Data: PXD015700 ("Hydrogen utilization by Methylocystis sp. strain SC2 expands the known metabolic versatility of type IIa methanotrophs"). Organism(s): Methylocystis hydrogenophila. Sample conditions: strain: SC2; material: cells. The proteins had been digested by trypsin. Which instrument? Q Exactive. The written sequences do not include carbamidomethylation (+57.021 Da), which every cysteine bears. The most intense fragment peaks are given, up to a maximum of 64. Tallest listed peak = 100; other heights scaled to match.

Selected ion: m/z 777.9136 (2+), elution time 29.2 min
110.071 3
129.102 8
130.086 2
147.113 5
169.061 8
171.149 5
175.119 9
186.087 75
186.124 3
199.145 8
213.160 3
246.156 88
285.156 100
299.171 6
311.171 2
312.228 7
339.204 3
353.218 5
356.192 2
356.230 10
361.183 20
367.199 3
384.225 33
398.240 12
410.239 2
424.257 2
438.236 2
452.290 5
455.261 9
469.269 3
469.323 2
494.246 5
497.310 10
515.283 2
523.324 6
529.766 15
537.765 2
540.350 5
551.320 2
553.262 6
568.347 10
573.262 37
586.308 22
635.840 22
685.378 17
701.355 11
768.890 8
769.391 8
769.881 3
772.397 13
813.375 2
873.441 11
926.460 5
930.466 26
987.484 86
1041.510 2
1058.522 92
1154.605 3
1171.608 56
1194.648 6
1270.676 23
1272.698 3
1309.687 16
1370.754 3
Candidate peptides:
1) GQVVLAGGTAKPDDAR 99%
Modified residues: none
Chemical formula: C65H111N21O23
Cleavages seen: 13 of 15
Protein: DUF1794 domain-containing protein (EHO51_00285, A0A3G8M8V8)
Residues: 114-129
Order not shown by the fragments: G1-Q2, P12-D13
Explained peaks: {"b2-NH3": 169.061, "VV-CO internal": 171.149, "y1": 175.119, "b2": 186.087, "VV internal": 199.145, "VL internal": 213.160, "y2": 246.156, "b3": 285.156, "LAGG internal": 299.171, "VVL internal": 312.228, "a4": 356.230, "y3": 361.183, "b4-NH3": 367.199, "b4": 384.225, "TAKP internal": 398.240, "y10 2+": 494.246, "b5": 497.310, "y11 2+": 529.766, "a6": 540.350, "b6-NH3": 551.320, "b6": 568.347, "y5": 573.262, "y12 2+": 586.308, "y13 2+": 635.840, "y14 2+": 685.378, "y6": 701.355, "y7": 772.397, "y8": 873.441, "y9": 930.466, "y10": 987.484, "y11": 1058.522, "y12": 1171.608, "b13": 1194.648, "y13": 1270.676, "b14": 1309.687}